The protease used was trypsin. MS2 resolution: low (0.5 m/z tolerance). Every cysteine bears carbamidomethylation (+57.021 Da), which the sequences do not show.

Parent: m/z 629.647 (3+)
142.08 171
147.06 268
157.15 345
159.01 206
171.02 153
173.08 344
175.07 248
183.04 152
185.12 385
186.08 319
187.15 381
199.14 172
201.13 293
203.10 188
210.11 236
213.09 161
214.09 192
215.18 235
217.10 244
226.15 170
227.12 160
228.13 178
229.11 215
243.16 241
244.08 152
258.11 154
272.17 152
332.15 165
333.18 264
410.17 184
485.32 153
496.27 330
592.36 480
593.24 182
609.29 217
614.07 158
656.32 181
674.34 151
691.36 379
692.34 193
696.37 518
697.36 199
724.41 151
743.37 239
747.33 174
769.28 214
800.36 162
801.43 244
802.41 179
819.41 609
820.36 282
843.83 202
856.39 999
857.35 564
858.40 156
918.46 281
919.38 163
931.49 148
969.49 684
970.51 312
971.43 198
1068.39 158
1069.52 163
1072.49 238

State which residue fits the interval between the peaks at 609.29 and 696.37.
Peak-to-peak difference 87.08; matches serine (S), residue mass 87.03.

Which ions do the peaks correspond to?
147.06 → y1
215.18 → a2
226.15 → b2-NH3
243.16 → b2
258.11 → y2-H2O
333.18 → y3
410.17 → b7^2
485.32 → y8^2
496.27 → y4
592.36 → b5
593.24 → b5 M+1
609.29 → y5
674.34 → b6-NH3
691.36 → b6
692.34 → b6 M+1
696.37 → y6
697.36 → y6 M+1
801.43 → b7-H2O
819.41 → b7
820.36 → b7 M+1
856.39 → y7
857.35 → y7 M+1
918.46 → b8
919.38 → b8 M+1
969.49 → y8
970.51 → y8 M+1

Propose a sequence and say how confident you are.
NKFSDVQVLCSLYGEK
Est. probability: 99%